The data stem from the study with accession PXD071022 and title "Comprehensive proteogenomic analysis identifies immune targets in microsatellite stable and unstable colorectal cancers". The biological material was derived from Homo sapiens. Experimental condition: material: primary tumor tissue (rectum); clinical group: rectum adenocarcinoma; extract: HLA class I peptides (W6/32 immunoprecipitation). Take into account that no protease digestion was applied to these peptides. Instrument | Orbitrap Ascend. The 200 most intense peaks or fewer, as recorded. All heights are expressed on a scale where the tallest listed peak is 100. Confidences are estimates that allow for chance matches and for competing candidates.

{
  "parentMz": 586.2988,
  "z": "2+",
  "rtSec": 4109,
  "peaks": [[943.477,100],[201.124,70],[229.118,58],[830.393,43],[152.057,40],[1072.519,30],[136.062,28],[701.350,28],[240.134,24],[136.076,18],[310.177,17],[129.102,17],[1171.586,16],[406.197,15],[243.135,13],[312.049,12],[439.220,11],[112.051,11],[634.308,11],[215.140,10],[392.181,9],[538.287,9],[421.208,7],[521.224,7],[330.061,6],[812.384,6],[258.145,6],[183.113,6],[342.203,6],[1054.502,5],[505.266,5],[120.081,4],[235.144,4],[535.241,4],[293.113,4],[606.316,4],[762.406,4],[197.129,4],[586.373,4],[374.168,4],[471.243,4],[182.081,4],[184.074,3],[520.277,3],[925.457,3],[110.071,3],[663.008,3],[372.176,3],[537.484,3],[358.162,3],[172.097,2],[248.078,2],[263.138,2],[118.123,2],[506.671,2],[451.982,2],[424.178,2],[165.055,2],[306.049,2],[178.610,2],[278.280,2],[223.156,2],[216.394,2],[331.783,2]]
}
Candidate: VEIEYVEKY [almost certain]
PTMs: none; Calculated mass: 1170.5809 Da; Precursor mass error: +1.9 ppm; Bonds covered: 8 of 8; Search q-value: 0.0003; Protein: Ribosome biogenesis protein WDR12 (WDR12, Q9GZL7); Species: Homo sapiens; Observed mass: 1170.583 Da; Stretches of unproven order: none
Annotated peaks: 182.081 y(1); 310.177 y(2); 439.220 y(3); 538.287 y(4); 701.350 y(5); 830.393 y(6); 943.477 y(7); 1072.519 y(8); 229.118 b(2); 342.203 b(3); 471.243 b(4); 634.308 b(5); 421.208 y(3)-H2O; 520.277 y(4)-H2O; 812.384 y(6)-H2O; 1054.502 y(8)-H2O; 201.124 a(2); 606.316 a(5); 1171.586 precursor; 215.140 internal EI-CO; 235.144 internal YV-CO; 240.134 internal EK-H2O; 243.135 internal EI; 258.145 internal EK; 263.138 internal YV; 293.113 internal EY; 372.176 internal EIE; 374.168 internal EYV-H2O; 392.181 internal EYV; 406.197 internal IEY; 505.266 internal IEYV; 521.224 internal EYVE; 535.241 internal EIEY; 136.076 Imm-Y